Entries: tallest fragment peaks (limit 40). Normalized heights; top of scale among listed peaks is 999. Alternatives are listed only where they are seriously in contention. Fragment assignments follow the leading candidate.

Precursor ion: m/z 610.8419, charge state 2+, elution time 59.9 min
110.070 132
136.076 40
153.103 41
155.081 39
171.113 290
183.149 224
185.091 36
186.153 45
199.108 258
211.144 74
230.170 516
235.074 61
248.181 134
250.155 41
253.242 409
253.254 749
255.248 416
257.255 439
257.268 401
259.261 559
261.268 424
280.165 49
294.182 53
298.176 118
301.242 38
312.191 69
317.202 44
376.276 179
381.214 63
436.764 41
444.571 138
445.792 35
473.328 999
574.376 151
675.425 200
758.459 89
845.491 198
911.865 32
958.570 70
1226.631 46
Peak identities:
y1: 376.276
y2: 473.328
y3: 574.376
y4: 675.425
b2: 199.108
b3: 312.191
y5-CH4SO: 758.459
y6-CH4SO: 845.491
y7-CH4SO: 958.570
b3-H2O: 294.182
b4-H2O: 381.214
a2: 171.113
int(PLS-H2O): 280.165
int(PLS): 298.176
cleaved tag: 230.170
Proposed peptide: TPLSM[+15.9949]TTPK[+229.1629]
Probability: 99%
Elemental formula: C50[13C]4H94N11[15N]O17S | Theoretical neutral mass: 1219.6685 Da | Share of listed intensity explained: 42% | Backbone bonds with an ion: 6 of 8 | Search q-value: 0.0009 | Taxon: Mytilus galloprovincialis | Measured neutral mass: 1219.669 Da | Order not shown by the fragments: T1-P2, S4-M5

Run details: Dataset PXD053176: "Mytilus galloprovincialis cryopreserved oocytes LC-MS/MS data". Species: Mytilus galloprovincialis. Proteins were proteolysed with trypsin. Instrument | LTQ Orbitrap Elite.